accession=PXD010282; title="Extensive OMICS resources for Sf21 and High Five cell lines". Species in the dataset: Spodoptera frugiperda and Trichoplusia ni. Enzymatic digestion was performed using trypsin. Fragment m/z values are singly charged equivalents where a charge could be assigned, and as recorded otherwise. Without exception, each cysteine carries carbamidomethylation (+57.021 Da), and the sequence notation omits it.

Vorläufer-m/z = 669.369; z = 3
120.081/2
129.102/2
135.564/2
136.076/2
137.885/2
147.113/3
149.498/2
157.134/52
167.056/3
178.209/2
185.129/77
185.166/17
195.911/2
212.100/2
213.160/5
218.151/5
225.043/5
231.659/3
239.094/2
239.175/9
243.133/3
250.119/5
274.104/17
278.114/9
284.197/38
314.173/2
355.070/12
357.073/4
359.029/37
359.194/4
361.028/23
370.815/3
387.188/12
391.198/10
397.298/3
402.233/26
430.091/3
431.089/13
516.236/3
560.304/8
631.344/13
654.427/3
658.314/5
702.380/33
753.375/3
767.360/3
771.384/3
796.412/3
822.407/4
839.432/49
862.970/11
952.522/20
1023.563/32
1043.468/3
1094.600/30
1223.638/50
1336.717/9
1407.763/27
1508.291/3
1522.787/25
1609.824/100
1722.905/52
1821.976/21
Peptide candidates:
  ALVLSDAIEAALHAASAPSAK (confidence 99%)
Modifications: none
Molecular formula: C88H148N24O29
Explained intensity: 78%
Cleavages seen: 17 of 20
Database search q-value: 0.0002
Protein match: E3 ubiquitin-protein ligase RNF10 (LOC113491708, A0A7E5V8P1)
Residues: 666-686
Observed mass: 2005.085 Da
Order taken from the database: A1-L2, S16-A17, P18-S19
Annotation: y1-H2O (129.102), y1 (147.113), a2 (157.134), b2 (185.129), internal LV-CO (185.166), internal LV (213.160), y2 (218.151), internal IE (243.133), internal SDA (274.104), b3 (284.197), internal AIE (314.173), internal LSDA (387.188), y4 (402.233), y6 (560.304), y7 (631.344), y8 (702.380), y17-H2O++ (796.412), y9-NH3 (822.407), y9 (839.432), y10 (952.522), y11 (1023.563), y12 (1094.600), y13 (1223.638), y14 (1336.717), y15 (1407.763), y16 (1522.787), y17 (1609.824), y18 (1722.905), y19 (1821.976)